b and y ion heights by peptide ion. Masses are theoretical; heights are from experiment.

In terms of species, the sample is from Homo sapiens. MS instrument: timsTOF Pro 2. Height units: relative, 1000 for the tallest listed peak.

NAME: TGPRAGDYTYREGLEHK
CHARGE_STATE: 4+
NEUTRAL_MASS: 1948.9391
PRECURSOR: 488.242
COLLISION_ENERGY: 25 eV
idx	Ion m/z	int	Annotation
1	412.230	839	b4
2	516.267	503	y8++
3	526.298	335	y4
4	540.289	548	b6
5	566.791	723	y9++
6	583.320	361	y5
7	648.323	709	y10++
8	655.316	1000	b7
9	705.836	529	y11++
10	712.362	478	y6
11	734.347	980	y12++
12	769.865	574	y13++

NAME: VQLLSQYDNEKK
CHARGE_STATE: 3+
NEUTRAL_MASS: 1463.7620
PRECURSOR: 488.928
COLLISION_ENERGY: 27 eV
idx	Ion m/z	int	Annotation
1	228.134	690	b2
2	404.250	690	y3
3	462.725	897	y7++
4	506.241	1000	y8++
5	518.293	230	y4
6	562.783	873	y9++
7	619.325	992	y10++
8	633.320	881	y5
9	796.384	437	y6
10	924.442	659	y7
11	1011.474	405	y8
12	1124.558	452	y9
13	1237.642	71	y10

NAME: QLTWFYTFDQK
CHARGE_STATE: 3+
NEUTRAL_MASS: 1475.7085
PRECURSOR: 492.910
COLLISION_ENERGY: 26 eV
idx	Ion m/z	int	Annotation
1	529.277	1000	b4
2	537.267	849	y4
3	638.314	336	y5
4	676.345	773	b5
5	801.378	605	y6
6	948.446	529	y7

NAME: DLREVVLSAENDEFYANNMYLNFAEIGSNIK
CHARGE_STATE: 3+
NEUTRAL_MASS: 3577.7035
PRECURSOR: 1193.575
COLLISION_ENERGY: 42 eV
idx	Ion m/z	int	Annotation
1	260.197	427	y2
2	461.272	957	y4
3	514.262	649	b4
4	518.293	649	y5
5	631.377	675	y6
6	712.399	530	b6
7	760.420	846	y7
8	825.483	539	b7
9	831.457	649	y8
10	890.923	94	b15++
11	899.943	778	y16++
12	912.515	983	b8
13	978.525	897	y9
14	1040.484	880	b18++
15	1092.568	504	y10
16	1106.005	795	b19++
17	1187.536	513	b20++
18	1205.652	846	y11
19	1244.078	872	b21++
20	1301.100	692	b22++
21	1341.664	1000	b12
22	1368.716	188	y12
23	1434.163	752	y25++

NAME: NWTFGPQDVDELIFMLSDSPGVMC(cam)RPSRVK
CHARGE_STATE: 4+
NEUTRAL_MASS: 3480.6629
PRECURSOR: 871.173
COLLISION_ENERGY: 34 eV
idx	Ion m/z	int	Annotation
1	301.130	902	b2
2	643.845	1000	y11++
3	744.874	756	y13++
4	788.390	984	y14++
5	831.378	488	b7
6	844.932	992	y15++
7	910.452	602	y16++
8	946.405	528	b8
9	983.987	724	y17++
10	1097.071	73	y19++
11	1402.627	301	b12

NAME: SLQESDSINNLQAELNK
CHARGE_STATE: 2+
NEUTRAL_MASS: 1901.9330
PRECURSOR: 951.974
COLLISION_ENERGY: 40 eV
idx	Ion m/z	int	Annotation
1	503.282	484	y4
2	545.257	310	b5
3	702.378	484	y6
4	860.400	548	b8
5	974.443	1000	b9
6	1088.485	452	b10
7	1243.664	556	y11
8	1358.691	484	y12
9	1445.723	587	y13

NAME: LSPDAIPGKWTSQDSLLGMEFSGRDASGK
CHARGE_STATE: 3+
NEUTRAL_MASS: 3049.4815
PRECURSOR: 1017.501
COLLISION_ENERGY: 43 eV
idx	Ion m/z	int	Annotation
1	413.203	490	b4
2	484.240	611	b5
3	527.252	423	y10++
4	597.324	685	b6
5	694.377	483	b7
6	777.385	396	y8
7	899.425	60	y17++
8	905.473	1000	b17++
9	993.465	591	y19++
10	1064.025	456	b20++
11	1086.505	846	y20++
12	1227.589	604	y23++
13	1241.558	154	y12
14	1284.132	282	y24++
15	1380.668	564	b26++

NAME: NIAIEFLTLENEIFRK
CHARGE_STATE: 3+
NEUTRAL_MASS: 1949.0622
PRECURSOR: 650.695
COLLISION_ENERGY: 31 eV
idx	Ion m/z	int	Annotation
1	228.134	684	b2
2	299.171	459	b3
3	303.214	220	y2
4	450.282	463	y3
5	524.793	427	y8++
6	541.298	399	b5
7	563.366	206	y4
8	575.317	472	y9++
9	631.859	477	y10++
10	688.366	289	b6
11	692.409	344	y5
12	705.393	651	y11++
13	769.914	862	y12++
14	801.451	684	b7
15	806.452	482	y6
16	826.456	931	y13++
17	861.975	1000	y14++
18	902.486	170	b15++
19	918.517	537	y15++
20	935.495	757	y7
21	1048.579	266	y8
22	1149.626	339	y9
23	1262.710	326	y10
24	1409.779	197	y11

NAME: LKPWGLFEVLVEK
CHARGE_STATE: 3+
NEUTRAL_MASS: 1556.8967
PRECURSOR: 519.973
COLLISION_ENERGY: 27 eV
idx	Ion m/z	int	Annotation
1	242.186	665	b2
2	375.224	766	y3
3	432.247	553	y7++
4	486.271	250	b8++
5	488.308	431	y4
6	525.318	266	b4
7	582.340	505	b5
8	587.376	649	y5
9	610.340	617	y10++
10	658.866	627	y11++
11	695.424	399	b6
12	716.419	1000	y6
13	722.914	564	y12++
14	842.492	319	b7
15	863.487	526	y7
16	971.535	431	b8
17	1033.593	521	y9
18	1070.603	590	b9
19	1219.672	133	y10

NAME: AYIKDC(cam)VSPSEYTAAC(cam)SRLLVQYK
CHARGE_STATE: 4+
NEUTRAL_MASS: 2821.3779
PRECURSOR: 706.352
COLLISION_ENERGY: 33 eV
idx	Ion m/z	int	Annotation
1	310.176	430	y2
2	348.192	508	b3
3	376.176	482	b6++
4	469.226	554	b8++
5	583.821	549	y9++
6	591.314	430	b5
7	619.340	632	y10++
8	654.858	166	y11++
9	705.382	368	y12++
10	707.321	606	b12++
11	751.344	378	b6
12	786.914	202	y13++
13	850.413	611	b7
14	851.435	482	y14++
15	894.951	446	y15++
16	937.445	342	b8
17	943.477	1000	y16++
18	986.993	399	y17++
19	1116.543	73	y19++
20	1121.530	306	b10
21	1166.635	290	y9
22	1237.672	290	y10

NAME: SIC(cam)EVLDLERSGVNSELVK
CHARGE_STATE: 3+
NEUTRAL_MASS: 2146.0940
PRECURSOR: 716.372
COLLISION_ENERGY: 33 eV
idx	Ion m/z	int	Annotation
1	246.181	398	y2
2	359.265	158	y3
3	361.154	310	b3
4	490.197	284	b4
5	544.807	272	y10++
6	575.340	225	y5
7	589.265	497	b5
8	609.328	304	y11++
9	665.870	409	y12++
10	689.383	202	y6
11	702.349	178	b6
12	723.383	164	y13++
13	779.925	310	y14++
14	817.376	284	b7
15	829.460	631	y15++
16	845.473	85	y8
17	893.981	953	y16++
18	932.505	35	y9
19	973.996	1000	y17++
20	1217.648	152	y11
21	1330.733	225	y12
22	1445.759	53	y13
23	1558.844	269	y14

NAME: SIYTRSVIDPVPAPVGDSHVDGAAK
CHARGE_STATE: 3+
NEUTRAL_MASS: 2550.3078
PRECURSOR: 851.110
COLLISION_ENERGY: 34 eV
idx	Ion m/z	int	Annotation
1	392.701	515	y8++
2	461.235	350	y5
3	478.725	397	y10++
4	560.304	279	y6
5	566.803	705	b10++
6	576.786	789	y12++
7	616.338	447	b11++
8	660.831	1000	y14++
9	664.864	236	b12++
10	697.363	316	y7
11	700.383	350	b13++
12	758.891	570	y16++
13	784.395	165	y8
14	798.443	494	b15++
15	807.436	371	b7
16	920.520	279	b8
17	956.443	257	y10
18	1035.547	380	b9
19	1055.512	232	y11
20	1103.561	502	b21++
21	1152.564	135	y12
22	1167.590	464	b23++
23	1176.103	325	y23++
24	1223.601	257	y13
25	1231.668	620	b11
26	1232.645	312	y24++
27	1320.654	295	y14
28	1399.758	367	b13
29	1516.775	228	y16

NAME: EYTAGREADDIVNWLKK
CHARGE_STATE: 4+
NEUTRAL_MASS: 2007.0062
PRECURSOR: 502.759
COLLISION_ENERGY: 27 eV
idx	Ion m/z	int	Annotation
1	275.208	709	y2
2	293.113	432	b2
3	344.711	731	y5++
4	388.292	765	y3
5	394.245	543	y6++
6	450.787	453	y7++
7	497.217	504	b9++
8	508.300	688	y8++
9	574.371	261	y4
10	688.414	1000	y5
11	772.415	397	y13++
12	787.482	278	y6
13	807.934	444	y14++
14	858.457	120	y15++
15	900.567	107	y7
16	931.458	239	b16++
17	1015.594	197	y8
18	1108.454	278	b10
19	1221.538	205	b11

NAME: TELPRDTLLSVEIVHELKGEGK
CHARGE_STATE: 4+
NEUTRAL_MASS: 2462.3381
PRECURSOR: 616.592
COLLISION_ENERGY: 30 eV
idx	Ion m/z	int	Annotation
1	231.098	381	b2
2	344.182	531	b3
3	356.685	587	b6++
4	407.209	113	b7++
5	518.293	150	y5
6	520.293	804	b9++
7	555.319	655	y10++
8	619.841	598	y11++
9	631.377	407	y6
10	669.375	1000	y12++
11	712.891	670	y13++
12	760.420	351	y7
13	769.433	485	y14++
14	813.410	552	b7
15	825.975	438	y15++
16	897.479	402	y8
17	926.494	428	b8
18	1039.578	417	b9
19	1109.631	247	y10